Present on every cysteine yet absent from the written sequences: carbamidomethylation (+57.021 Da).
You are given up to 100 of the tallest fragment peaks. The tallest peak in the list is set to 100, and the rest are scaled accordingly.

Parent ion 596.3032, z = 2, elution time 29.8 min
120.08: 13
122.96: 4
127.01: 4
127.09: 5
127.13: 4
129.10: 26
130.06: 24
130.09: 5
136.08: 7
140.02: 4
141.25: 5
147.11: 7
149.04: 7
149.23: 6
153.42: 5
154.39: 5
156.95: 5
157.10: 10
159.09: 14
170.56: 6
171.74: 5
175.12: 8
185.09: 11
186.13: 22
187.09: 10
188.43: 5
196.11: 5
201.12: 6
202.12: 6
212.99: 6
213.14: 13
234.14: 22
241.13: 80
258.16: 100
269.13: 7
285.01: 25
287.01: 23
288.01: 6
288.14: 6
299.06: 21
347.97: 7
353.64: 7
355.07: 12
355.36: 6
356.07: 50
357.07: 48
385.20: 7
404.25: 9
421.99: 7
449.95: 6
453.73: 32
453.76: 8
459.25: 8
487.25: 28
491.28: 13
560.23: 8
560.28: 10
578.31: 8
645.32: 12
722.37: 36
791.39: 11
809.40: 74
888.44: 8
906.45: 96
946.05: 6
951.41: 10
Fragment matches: y1-18 129.10 | y1-17 130.09 | y1 147.11 | int PS-28 157.10 | Imm-W 159.09 | int PS 185.09 | int LS 201.12 | y2 234.14 | a2 258.16 | y4 404.25 | y10^2 453.73 | y5 491.28 | y6 578.31 | y8 722.37 | y9-18 791.39 | y9 809.40 | y10-18 888.44 | y10 906.45
Rank 1: WVPSGSSSGLSK
Estimated probability: 99%
Error: -1.1 ppm
Share of listed intensity explained: 45%
Bonds covered: 8 of 11
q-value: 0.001
Precursor neutral mass: 1190.592 Da
Order not shown by the fragments: W1-V2, G5-S6, G9-L10

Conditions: Protease used: trypsin. The instrument was Orbitrap Fusion.